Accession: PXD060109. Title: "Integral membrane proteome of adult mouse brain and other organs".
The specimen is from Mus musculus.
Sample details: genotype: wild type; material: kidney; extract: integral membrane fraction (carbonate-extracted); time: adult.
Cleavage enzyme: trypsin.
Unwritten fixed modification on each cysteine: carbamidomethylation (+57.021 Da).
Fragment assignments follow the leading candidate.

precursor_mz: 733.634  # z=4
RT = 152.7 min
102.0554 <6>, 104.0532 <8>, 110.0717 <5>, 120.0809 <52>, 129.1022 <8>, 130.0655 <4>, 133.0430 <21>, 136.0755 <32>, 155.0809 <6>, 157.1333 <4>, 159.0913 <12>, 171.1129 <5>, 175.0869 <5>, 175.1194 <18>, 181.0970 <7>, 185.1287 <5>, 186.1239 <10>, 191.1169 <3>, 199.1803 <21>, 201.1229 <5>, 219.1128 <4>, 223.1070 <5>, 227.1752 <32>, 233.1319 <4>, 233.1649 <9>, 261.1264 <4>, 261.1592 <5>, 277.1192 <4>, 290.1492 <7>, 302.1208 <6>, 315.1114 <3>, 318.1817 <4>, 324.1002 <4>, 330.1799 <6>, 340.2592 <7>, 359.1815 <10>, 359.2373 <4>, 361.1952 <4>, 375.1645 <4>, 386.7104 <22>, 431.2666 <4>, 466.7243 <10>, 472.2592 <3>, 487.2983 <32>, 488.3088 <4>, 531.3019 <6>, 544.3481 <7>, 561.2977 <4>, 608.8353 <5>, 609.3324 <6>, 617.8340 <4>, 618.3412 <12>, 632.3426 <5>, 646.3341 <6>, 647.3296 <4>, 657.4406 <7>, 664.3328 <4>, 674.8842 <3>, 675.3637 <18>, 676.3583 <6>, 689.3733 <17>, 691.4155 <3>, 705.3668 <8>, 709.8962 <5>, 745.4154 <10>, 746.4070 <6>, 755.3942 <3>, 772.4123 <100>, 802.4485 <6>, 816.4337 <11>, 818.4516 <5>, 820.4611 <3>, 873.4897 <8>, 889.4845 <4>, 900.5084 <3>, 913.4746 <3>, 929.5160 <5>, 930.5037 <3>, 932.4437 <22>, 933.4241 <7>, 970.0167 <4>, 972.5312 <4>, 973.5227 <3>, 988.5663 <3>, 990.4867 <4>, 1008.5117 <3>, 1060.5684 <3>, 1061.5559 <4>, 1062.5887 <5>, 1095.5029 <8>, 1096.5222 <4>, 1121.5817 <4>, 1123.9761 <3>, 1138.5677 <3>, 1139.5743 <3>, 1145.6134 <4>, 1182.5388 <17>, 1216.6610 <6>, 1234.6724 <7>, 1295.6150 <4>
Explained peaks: y1 = 175.1194; y3 = 359.2373; y5 = 487.2983; y6 = 618.3412; y7 = 675.3637; y8 = 772.4123; y8²⁺ = 386.7104; y9 = 932.4437; y9²⁺ = 466.7243; y10 = 1095.5029; y11 = 1182.5388; y12 = 1295.6150; y26⁴⁺ = 705.3668; b2 = 227.1752; b3 = 340.2592; b5 = 544.3481; b6 = 657.4406; b9 = 1062.5887; b11 = 1234.6724; y8-NH3 = 755.3942; b10-H2O = 1145.6134; b11-H2O = 1216.6610; a2 = 199.1803; internal-PG = 155.0809; internal-AL-CO = 157.1333; internal-GL = 171.1129; internal-AL = 185.1287; internal-AF-CO = 191.1169; internal-LS = 201.1229; internal-AF = 219.1128; internal-IF-CO = 233.1649; internal-IF = 261.1592; internal-FE = 277.1192; internal-AAF = 290.1492; internal-CPG = 315.1114; internal-IFG = 318.1817; internal-YC = 324.1002; internal-LIFG = 431.2666; imm E = 102.0554; imm M = 104.0532; imm F = 120.0809; imm C(cam) = 133.0430; imm Y = 136.0755
Peptide: ILIFGLFEETALAAFLSYCPGMGAALR (very strong)
Modified residues: only the fixed ones
Explained intensity: 65%
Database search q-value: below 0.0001
Organism: Mus musculus
Residues whose order the peaks leave open: F4-G5, F7-E9, T10-A11, L12-F15, G23-A24, A25-L26